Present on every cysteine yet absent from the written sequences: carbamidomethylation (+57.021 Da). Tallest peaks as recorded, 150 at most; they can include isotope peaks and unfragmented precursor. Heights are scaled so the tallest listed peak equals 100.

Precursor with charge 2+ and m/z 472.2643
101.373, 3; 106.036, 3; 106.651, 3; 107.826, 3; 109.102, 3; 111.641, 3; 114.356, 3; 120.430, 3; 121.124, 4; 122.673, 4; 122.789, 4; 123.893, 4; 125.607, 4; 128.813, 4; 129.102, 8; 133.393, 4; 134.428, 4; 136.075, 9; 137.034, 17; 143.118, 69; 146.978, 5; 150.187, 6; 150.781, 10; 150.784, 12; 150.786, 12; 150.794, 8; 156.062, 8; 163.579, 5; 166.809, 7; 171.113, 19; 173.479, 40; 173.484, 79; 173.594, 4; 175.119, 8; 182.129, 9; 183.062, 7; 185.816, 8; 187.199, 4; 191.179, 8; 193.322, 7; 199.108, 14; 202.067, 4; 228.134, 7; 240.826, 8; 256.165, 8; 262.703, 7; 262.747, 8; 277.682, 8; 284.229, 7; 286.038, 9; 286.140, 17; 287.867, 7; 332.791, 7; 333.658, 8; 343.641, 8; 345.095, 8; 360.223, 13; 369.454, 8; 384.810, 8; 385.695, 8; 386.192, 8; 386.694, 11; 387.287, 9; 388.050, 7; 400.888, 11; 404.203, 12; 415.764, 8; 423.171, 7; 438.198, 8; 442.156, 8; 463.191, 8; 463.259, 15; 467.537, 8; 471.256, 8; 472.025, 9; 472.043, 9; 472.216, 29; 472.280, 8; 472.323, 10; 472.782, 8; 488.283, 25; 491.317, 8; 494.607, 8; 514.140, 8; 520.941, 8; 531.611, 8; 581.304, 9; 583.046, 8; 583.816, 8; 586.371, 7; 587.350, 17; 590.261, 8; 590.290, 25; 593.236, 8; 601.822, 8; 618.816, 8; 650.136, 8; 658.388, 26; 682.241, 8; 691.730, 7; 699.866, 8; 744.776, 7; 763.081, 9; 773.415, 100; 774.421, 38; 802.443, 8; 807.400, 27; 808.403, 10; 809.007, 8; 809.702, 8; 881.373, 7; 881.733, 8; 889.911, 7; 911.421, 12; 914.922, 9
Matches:
  AVDAVQGGVK, 99%
Precursor mass error: +0.6 ppm; Protein: Small-subunit processome Utp12 domain-containing protein (CHLRE_12g538500v5, A0A2K3D5C1); Location: 113-122; Organism: Chlamydomonas reinhardtii; Neutral mass: 942.514 Da; Residues the ladder does not order: A1-V2, G7-K10
Identified fragments: 773.415 [y8]; 143.118 [a2]; 774.421 [y8 iso1]; 658.388 [y7]; 488.283 [y5]; 171.113 [b2]; 286.140 [b3]; 587.350 [y6]; 463.259 [p-H2O 2+]; 360.223 [y4]; 129.102 [y1-H2O]

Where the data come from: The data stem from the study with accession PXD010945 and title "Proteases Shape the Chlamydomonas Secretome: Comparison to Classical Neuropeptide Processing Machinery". Source species: Chlamydomonas reinhardtii. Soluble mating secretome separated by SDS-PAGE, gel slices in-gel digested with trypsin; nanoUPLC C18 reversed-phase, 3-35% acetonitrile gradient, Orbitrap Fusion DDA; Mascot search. Sample details: material: soluble secretome of mating gametes; extract: SDS-PAGE gel slice, tryptic digest. enzyme=trypsin. Run on Orbitrap Fusion, fragmented with HCD.